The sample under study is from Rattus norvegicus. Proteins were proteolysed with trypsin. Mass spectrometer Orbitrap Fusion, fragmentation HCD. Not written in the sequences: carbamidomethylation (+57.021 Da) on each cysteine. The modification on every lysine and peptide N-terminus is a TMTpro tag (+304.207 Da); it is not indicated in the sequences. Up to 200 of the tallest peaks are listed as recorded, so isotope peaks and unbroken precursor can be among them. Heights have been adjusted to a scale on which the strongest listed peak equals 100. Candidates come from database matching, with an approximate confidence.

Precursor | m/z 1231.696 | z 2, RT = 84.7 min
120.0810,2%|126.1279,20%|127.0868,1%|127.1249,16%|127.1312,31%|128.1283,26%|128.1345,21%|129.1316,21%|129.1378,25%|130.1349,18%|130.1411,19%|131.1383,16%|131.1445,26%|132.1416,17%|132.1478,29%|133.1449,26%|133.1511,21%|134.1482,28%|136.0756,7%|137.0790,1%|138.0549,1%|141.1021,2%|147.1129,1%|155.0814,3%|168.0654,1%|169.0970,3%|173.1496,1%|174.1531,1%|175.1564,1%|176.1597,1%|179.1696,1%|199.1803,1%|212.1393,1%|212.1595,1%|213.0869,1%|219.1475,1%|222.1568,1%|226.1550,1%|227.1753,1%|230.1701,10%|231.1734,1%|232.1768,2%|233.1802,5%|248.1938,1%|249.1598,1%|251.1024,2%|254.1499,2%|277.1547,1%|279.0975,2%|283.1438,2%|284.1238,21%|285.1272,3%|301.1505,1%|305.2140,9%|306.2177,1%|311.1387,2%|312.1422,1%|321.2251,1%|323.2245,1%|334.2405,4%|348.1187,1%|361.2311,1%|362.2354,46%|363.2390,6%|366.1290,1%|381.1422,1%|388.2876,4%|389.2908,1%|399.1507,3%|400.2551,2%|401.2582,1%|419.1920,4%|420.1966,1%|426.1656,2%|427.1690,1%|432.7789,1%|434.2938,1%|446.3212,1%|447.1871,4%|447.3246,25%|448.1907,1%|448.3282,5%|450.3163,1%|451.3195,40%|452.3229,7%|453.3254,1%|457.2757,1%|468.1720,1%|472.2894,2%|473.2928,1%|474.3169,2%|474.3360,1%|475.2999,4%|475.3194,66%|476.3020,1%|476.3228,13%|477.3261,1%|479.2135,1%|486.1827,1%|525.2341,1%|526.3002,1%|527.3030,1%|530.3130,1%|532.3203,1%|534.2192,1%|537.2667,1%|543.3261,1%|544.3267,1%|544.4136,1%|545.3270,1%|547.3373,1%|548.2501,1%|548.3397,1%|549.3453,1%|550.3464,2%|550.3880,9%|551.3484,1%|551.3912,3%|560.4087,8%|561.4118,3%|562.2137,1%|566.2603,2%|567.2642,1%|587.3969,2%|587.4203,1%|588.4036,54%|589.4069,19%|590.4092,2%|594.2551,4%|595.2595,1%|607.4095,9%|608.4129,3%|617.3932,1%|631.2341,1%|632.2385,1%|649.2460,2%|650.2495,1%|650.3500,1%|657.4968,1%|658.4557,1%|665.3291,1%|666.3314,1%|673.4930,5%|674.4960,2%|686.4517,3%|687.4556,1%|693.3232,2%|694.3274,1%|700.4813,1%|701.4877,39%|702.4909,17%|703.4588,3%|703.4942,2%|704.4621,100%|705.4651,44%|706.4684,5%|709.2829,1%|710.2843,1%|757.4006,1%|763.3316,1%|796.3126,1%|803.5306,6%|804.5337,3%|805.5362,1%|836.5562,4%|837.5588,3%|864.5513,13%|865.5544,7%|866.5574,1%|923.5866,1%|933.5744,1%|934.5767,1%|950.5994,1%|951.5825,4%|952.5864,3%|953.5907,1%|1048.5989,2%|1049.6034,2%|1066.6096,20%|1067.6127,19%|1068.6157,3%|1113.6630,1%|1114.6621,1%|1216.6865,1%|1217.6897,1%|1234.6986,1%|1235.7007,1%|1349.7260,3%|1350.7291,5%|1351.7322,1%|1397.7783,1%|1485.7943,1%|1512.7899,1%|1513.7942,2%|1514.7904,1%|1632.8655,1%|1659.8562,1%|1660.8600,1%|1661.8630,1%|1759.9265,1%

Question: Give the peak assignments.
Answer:
120.0810: imm(F)
126.1279: reporter
127.0868: int(PG-28)
127.1249: reporter
127.1312: reporter
128.1283: reporter
128.1345: reporter
129.1316: reporter
129.1378: reporter
130.1349: reporter
130.1411: reporter
131.1383: reporter
131.1445: reporter
132.1416: reporter
132.1478: reporter
133.1449: reporter
133.1511: reporter
134.1482: reporter
136.0756: imm(Y)
137.0790: imm(Y) M+1
141.1021: int(PA-28)
155.0814: int(PG)
169.0970: int(PA)
199.1803: int(II-28)
213.0869: int(DP)
227.1753: int(II)
249.1598: int(LY-28)
251.1024: int(YS)
254.1499: int(VPG)
277.1547: int(LY)
279.0975: int(DY)
283.1438: int(YF-28)
284.1238: int(DPA)
285.1272: int(DPA) M+1
305.2140: tag ion
306.2177: tag ion M+1
311.1387: int(YF)
312.1422: int(YF) M+1
334.2405: a1
348.1187: int(YSD-18)
362.2354: b1
363.2390: b1 M+1
366.1290: int(YSD)
399.1507: int(DPAD)
426.1656: int(DYF)
427.1690: int(DYF) M+1
434.2938: y1-17
447.1871: int(PADY)
447.3246: a2
448.1907: int(PADY) M+1
448.3282: a2 M+1
451.3195: y1
452.3229: y1 M+1
453.3254: y1 M+2
475.3194: b2
476.3228: b2 M+1
477.3261: b2 M+2
479.2135: int(LYSD)
525.2341: int(DYFV)
550.3880: y2
551.3912: y2 M+1
560.4087: a3
561.4118: a3 M+1
588.4036: b3
589.4069: b3 M+1
590.4092: b3 M+2
594.2551: int(PADYF)
595.2595: int(PADYF) M+1
607.4095: y3
608.4129: y3 M+1
673.4930: a4
674.4960: a4 M+1
686.4517: y4-18
687.4556: y4-18 M+1
693.3232: int(PADYFV)
694.3274: int(PADYFV) M+1
701.4877: b4
702.4909: b4 M+1
703.4942: b4 M+2
704.4621: y4
705.4651: y4 M+1
706.4684: y4 M+2
803.5306: y5
804.5337: y5 M+1
805.5362: y5 M+2
836.5562: a5
837.5588: a5 M+1
864.5513: b5
865.5544: b5 M+1
866.5574: b5 M+2
923.5866: a6
933.5744: b6-18
934.5767: b6-18 M+1
950.5994: y6
951.5825: b6
952.5864: b6 M+1
953.5907: b6 M+2
1048.5989: b7-18
1049.6034: b7-18 M+1
1066.6096: b7
1067.6127: b7 M+1
1068.6157: b7 M+2
1113.6630: y7
1114.6621: y7 M+1
1216.6865: b9-18
1217.6897: b9-18 M+1
1234.6986: b9
1235.7007: b9 M+1
1349.7260: b10
1350.7291: b10 M+1
1351.7322: b10 M+2
1512.7899: b11
1513.7942: b11 M+1
1514.7904: b11 M+2
1659.8562: b12
1660.8600: b12 M+1
1661.8630: b12 M+2

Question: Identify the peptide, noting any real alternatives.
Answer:
1. GIILYSDPADYFVPGVK (0.99)

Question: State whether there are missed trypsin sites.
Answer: There are none.

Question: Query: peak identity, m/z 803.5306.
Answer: That's y5 at m/z 803.5306, in other words the last 5 residues (VPGVK), charge 1+.

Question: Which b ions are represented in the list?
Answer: b1, b2, b3, b4, b5, b6, b7, b9, b10, b11 and b12.